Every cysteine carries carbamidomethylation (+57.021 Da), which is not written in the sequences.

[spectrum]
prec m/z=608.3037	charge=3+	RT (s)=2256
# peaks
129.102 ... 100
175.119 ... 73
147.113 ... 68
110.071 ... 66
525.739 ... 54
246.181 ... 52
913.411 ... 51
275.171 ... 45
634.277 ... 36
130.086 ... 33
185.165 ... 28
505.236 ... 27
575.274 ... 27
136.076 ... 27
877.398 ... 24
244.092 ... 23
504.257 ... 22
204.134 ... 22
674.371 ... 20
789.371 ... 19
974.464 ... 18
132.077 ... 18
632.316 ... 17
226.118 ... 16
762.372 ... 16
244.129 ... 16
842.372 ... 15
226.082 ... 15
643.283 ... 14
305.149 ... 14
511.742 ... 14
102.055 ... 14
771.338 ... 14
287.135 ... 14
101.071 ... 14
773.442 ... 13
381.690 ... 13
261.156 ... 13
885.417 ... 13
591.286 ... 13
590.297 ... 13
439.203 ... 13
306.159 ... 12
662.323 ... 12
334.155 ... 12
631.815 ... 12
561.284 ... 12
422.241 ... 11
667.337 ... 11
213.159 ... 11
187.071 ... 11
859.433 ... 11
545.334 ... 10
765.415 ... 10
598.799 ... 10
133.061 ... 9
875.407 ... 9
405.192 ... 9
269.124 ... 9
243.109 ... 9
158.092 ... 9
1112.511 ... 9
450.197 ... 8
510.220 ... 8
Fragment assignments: y1 +K at 147.11, y2 +V at 246.18, y5 +AED at 561.28, y6 +I at 674.37, y7 +V at 773.44, b5 at 643.28, b7 +GA at 771.34, b8 +A at 842.37, b9 +A at 913.41, b10++ +H at 525.74, b11++ +V at 575.27, b12++ +I at 631.82, b13++ +A at 667.34, b15++ +ED at 789.37, y1-H2O at 129.10, y1-NH3 at 130.09, a9 at 885.42, int N(+0.98)GA at 244.09, immonium Q at 101.07, immonium E at 102.06, immonium H at 110.07, b12++ iso1 at 632.32
Putative peptide: RNEQN(+0.98)GAAAHVIAEDVK
Confidence: likely
Not ruled out: RN(+0.98)EQNGAAAHVIAEDVK [long shot]
The peaks do not settle the modification site.
Source protein: DNA-directed RNA polymerase II subunit RPB1 (POLR2A, P24928)
Protein positions: 292-308
Observed mass: 1821.889 Da

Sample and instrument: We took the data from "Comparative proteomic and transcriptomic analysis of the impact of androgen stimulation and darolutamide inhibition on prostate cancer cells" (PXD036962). The biological material was derived from Homo sapiens. Recorded for this sample: strain: VCaP; material: prostate cancer cell line. The peptides come from proteins digested with trypsin. Acquired on Q Exactive Plus with HCD.